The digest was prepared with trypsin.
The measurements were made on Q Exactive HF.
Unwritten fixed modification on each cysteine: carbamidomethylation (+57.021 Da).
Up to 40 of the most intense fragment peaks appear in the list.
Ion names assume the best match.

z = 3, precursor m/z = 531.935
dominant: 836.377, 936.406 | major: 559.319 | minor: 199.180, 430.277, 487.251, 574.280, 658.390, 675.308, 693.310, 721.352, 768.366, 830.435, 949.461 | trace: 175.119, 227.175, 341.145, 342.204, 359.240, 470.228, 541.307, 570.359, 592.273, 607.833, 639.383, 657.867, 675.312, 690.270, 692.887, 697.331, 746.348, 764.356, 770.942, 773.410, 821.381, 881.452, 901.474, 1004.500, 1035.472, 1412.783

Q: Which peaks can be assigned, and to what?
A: y1 (175.119), y3 (359.240), y4 (430.277), y5 (559.319), y6 (658.390), y7 (773.410), y8 (830.435), y9 (901.474), y13^3+ (470.228), b5 (592.273), b7 (764.356), b8 (821.381), b9 (936.406), b10 (1035.472), y5-H2O (541.307), b6-H2O (675.308), b7-H2O (746.348)

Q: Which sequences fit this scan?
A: KGNEYTAGDVEAALR
ID confidence: very strong